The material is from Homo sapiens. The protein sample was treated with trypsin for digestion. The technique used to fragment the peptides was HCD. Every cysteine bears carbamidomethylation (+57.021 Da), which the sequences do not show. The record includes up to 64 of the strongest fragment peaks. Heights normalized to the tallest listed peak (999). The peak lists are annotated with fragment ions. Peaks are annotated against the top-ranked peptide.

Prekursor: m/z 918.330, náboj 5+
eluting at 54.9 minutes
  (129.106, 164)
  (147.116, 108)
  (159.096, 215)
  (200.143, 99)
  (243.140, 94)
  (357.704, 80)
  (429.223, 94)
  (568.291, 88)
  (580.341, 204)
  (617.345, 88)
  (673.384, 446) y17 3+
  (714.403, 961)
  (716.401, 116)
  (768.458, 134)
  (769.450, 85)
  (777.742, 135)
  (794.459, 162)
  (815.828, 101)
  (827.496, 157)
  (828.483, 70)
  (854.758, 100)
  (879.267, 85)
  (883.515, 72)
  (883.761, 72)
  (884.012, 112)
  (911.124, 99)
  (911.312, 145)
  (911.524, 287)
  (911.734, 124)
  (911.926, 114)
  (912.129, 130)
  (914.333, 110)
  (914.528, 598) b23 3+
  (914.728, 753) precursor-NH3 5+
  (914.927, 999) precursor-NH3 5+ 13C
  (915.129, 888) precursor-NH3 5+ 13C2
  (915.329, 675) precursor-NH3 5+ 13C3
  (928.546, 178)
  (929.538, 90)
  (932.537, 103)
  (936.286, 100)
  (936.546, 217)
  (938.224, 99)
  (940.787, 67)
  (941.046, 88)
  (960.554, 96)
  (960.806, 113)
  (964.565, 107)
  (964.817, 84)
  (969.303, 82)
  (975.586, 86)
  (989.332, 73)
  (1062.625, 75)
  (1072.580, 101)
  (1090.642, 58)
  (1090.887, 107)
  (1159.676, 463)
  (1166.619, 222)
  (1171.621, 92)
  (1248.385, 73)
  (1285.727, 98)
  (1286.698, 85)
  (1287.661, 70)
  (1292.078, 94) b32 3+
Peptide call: VLFRQQLYGIKTRDAILQLRRDGFRNLYRGILPPLMQK with an M+1 precursor
Conf.: 30%
Competing matches: VLFRQQLYGIKTRDAILQLRRDGFRN[+0.9840]LYRGILPPLMQK, 5%; VLFRQQLYGIKTRDAILQLRRDGFRNLYRGILPPLMQ[+0.9840]K, 5%; VLFRQQLYGIKTRDAILQ[+0.9840]LRRDGFRNLYRGILPPLMQK, 5%
Precursor neutral mass: 4586.614 Da (M+1 peak)